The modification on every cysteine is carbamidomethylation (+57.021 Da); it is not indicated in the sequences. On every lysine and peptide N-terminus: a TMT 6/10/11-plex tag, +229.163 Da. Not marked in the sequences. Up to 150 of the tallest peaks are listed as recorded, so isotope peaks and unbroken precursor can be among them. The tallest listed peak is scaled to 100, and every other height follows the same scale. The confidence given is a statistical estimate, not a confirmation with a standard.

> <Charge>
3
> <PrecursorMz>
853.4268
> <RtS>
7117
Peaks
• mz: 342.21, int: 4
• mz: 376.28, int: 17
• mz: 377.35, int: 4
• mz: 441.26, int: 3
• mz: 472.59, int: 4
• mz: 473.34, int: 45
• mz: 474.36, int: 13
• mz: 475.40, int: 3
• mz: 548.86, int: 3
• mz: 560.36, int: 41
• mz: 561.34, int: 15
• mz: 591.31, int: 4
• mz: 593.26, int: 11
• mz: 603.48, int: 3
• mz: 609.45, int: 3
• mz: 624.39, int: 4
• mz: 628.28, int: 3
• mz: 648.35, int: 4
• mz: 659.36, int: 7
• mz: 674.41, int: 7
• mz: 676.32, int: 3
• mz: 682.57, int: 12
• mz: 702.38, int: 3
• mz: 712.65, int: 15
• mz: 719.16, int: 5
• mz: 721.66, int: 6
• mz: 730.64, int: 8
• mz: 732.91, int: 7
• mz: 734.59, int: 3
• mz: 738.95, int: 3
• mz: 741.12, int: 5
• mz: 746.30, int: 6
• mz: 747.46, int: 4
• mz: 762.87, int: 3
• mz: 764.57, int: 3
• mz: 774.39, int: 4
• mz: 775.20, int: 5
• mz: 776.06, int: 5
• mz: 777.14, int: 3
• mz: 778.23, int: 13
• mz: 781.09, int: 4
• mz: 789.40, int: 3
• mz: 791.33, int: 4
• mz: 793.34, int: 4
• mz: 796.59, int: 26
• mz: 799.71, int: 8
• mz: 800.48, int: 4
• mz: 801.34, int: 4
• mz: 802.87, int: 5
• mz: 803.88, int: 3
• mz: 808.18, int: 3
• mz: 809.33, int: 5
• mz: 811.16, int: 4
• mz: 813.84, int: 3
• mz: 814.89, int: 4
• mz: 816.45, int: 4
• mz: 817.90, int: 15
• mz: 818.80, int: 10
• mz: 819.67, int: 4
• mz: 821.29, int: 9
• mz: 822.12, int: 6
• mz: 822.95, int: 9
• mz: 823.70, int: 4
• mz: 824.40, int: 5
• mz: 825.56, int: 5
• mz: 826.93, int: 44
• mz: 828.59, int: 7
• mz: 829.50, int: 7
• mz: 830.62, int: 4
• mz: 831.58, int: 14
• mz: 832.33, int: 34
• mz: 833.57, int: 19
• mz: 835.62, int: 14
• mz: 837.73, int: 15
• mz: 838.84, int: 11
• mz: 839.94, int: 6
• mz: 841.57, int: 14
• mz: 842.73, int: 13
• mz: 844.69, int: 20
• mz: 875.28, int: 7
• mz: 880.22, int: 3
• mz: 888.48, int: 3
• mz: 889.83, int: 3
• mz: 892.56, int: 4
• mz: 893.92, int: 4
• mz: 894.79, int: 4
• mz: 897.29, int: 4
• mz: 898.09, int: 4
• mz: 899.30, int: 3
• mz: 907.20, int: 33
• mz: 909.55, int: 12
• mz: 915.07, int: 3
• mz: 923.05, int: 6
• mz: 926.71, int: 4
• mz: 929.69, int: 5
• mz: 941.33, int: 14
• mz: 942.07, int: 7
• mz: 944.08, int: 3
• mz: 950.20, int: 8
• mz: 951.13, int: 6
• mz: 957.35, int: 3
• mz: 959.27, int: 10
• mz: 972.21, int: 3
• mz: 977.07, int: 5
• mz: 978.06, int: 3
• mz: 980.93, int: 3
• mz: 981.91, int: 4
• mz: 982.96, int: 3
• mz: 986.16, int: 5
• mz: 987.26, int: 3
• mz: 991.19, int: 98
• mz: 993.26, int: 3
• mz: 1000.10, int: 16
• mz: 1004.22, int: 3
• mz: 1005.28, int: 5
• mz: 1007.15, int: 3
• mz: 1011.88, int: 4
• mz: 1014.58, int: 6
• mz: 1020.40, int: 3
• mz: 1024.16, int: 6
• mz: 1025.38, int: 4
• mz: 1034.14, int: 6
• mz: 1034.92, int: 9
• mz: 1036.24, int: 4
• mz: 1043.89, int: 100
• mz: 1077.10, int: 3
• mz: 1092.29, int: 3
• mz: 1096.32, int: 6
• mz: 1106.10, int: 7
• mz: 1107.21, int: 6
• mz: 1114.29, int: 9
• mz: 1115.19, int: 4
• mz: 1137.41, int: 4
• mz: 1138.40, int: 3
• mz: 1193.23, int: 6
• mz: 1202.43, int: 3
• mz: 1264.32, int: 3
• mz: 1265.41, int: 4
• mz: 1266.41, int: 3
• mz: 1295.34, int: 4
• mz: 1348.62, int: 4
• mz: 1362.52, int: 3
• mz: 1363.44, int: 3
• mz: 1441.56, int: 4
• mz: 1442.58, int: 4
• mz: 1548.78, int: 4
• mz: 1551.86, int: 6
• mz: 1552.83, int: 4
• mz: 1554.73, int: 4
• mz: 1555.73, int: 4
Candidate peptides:
* FGLEGDEESTM[Oxidation]LEESVSPK, 0.90
Modifications: oxidation on M11
Chemical formula: C104[13C]8H178N22[15N]2O41S
Error: +2.9 ppm
Explained intensity: 34%
Backbone bonds with an ion: 7 of 18
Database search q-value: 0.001
Source protein: Talin-2 (TLN2, Q9Y4G6)
Residues: 412-430
Neutral mass: 2557.259 Da
Residues whose order the peaks leave open: F1-E4, G5-M11, S15-V16
Assigned peaks: 376.28 y1 | 473.34 y2 | 560.36 y3 | 676.32 b4 | 1441.56 b11 | 1554.73 b12 | 778.23 b12^2 | 907.20 b14^2 | 1000.10 b16^2 | 1043.89 b17^2 | 712.65 b11-H2O^2 | 991.19 b16-H2O^2 | 474.36 y2 13C | 561.34 y3 13C | 1442.58 b11 13C | 1555.73 b12 13C

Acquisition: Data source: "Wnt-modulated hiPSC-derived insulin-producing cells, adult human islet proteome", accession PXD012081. The sample was prepared from Homo sapiens. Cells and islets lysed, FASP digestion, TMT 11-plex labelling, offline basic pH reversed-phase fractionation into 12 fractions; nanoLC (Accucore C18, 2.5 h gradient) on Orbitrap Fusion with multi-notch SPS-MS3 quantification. The sample: run type: fraction series; material: hiPSC-derived pancreatic endocrine cells and adult pancreatic islets (mixed in TMT pool); extract: basic pH reversed-phase peptide fraction. Proteolytic enzyme: trypsin. The mass spectrometer used was Orbitrap Fusion, with CID as the fragmentation method. MS2 resolution: low (0.5 m/z tolerance).